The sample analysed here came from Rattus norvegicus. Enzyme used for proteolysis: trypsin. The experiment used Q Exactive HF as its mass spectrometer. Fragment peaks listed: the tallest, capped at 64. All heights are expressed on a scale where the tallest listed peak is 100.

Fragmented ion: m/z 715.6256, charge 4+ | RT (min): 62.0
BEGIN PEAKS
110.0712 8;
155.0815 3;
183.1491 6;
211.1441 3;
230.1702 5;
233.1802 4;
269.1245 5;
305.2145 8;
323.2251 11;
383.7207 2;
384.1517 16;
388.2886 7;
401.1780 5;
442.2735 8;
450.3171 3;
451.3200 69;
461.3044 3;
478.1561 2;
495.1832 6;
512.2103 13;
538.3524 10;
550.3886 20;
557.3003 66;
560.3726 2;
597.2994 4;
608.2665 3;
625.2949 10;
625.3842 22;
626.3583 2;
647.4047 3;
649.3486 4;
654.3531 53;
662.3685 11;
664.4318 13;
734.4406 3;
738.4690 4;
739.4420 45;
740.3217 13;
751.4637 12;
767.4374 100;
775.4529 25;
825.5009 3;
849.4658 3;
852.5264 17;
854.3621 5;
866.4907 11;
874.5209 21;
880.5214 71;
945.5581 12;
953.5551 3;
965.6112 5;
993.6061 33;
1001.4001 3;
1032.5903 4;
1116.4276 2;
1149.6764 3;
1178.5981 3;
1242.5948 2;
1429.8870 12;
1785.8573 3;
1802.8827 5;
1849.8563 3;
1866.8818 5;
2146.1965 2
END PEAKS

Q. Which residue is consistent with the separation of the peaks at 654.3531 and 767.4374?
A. That is a gap of 113.0843, so it matches leucine or isoleucine (L/I) (residue mass 113.0841).

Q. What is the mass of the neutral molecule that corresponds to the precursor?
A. The neutral mass is 2858.473 Da, from (m/z − 1.00728) × 4.

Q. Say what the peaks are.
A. 451.3200 y1 +K[+304.2071], 550.3886 y2 +V, 664.4318 y3 +N, 751.4637 y4 +S, 866.4907 y5 +D, 1242.5948 y8 +DNM[+15.9949], 1866.8818 y14, 442.2735 b1 +[+304.2071]-H, 557.3003 b2 +D, 654.3531 b3 +P, 767.4374 b4 +L, 880.5214 b5 +L, 993.6061 b6 +I, 647.4047 y3-NH3, 734.4406 y4-NH3, 849.4658 y5-NH3, 1178.5981 y8-CH4SO, 1802.8827 y14-CH4SO, 1849.8563 y14-NH3, 626.3583 a3, 739.4420 a4, 852.5264 a5, 965.6112 a6, 155.0815 int(PG), 183.1491 int(PL-CO), 211.1441 int(PL), 269.1245 int(PGN), 384.1517 int(PGND), 512.2103 int(PGNDQ), 625.2949 int(PGNDQI), 110.0712 Imm-H, 305.2145 tag ion

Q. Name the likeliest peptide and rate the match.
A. [+304.2071]-HDPLLIPGNDQIDNM[+15.9949]DSNVK[+304.2071] [almost certain]

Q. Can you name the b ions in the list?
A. b1, b2, b3, b4, b5 and b6.